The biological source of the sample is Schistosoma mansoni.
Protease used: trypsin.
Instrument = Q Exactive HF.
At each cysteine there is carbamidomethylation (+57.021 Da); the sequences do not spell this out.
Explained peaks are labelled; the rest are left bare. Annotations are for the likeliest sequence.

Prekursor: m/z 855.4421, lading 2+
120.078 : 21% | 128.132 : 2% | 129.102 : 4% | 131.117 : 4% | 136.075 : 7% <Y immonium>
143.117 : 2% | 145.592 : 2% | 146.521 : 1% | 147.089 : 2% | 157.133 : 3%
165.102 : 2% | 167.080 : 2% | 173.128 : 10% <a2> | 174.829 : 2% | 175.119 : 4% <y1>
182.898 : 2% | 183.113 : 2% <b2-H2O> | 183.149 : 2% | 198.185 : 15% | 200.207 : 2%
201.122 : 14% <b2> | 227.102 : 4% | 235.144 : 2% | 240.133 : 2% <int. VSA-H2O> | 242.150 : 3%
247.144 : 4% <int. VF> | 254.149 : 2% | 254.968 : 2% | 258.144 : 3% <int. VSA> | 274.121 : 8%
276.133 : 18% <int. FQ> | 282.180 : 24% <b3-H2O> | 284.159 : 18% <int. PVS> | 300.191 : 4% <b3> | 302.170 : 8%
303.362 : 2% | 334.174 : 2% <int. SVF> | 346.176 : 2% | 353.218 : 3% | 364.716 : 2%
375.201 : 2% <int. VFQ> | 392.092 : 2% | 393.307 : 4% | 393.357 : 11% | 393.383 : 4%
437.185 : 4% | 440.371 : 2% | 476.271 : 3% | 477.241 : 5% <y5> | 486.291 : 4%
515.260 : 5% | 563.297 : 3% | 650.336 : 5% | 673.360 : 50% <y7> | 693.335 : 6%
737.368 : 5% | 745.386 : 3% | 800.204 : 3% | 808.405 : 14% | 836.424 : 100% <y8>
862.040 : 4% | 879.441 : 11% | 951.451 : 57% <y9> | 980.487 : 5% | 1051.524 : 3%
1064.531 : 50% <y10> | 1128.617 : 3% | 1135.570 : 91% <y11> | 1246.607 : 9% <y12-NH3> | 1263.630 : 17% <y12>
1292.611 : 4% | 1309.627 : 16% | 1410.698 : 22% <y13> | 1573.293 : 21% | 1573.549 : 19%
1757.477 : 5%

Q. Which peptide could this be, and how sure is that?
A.
- LSVFQALDYPVSAGSR, probability 0.99
Likely co-fragmented peptide: LCYVALDFEQEM[Oxidation]ATAASSSSLEK (3+, m/z 856.06): 274.121 = b2, 437.185 = b3, 476.271 = y4, 650.336 = y6, 737.368 = y7, 808.405 = y8, 879.441 = y9, 980.487 = y10, 1051.524 = y11